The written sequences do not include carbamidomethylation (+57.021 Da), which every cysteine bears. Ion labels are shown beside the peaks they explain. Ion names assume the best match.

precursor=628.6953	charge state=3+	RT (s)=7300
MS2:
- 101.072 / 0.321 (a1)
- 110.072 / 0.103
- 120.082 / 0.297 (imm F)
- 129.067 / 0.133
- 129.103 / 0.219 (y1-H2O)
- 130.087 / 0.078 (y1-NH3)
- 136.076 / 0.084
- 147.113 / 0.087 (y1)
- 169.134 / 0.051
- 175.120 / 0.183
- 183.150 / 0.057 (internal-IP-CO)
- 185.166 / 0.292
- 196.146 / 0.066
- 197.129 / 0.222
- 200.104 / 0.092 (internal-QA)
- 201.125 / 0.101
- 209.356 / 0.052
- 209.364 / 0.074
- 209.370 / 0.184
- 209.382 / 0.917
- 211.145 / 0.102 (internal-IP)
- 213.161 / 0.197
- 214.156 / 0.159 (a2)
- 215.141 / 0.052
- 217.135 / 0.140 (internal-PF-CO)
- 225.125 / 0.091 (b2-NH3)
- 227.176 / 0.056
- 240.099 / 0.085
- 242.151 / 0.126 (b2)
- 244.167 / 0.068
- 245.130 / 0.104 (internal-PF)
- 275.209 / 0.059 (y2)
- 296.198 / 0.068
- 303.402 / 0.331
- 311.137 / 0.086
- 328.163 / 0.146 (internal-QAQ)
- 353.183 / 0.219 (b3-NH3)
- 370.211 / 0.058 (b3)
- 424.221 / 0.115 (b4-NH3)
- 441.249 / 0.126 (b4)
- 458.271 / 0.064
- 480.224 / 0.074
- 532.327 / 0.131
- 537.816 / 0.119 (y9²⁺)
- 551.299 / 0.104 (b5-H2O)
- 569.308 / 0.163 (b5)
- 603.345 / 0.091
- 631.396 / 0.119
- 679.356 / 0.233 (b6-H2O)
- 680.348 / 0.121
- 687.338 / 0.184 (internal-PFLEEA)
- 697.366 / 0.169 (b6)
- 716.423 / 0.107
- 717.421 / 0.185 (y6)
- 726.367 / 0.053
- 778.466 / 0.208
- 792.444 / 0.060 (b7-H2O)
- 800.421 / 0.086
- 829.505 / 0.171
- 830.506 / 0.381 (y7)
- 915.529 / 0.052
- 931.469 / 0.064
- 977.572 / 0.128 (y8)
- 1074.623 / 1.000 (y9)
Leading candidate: QLQAQQIPFLEEAIKK [99%]
PTMs: none
Chemical formula: C86H142N22O25
Calculated mass: 1883.0516 Da
Error: +6.6 ppm
Bond coverage: 11 of 15
Taxon: Drosophila melanogaster
Neutral mass: 1883.064 Da

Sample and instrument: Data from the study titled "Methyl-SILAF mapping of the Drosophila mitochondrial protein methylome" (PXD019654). Organism of origin: Drosophila melanogaster. The protein sample was treated with trypsin for digestion. How were the ions fragmented? By HCD.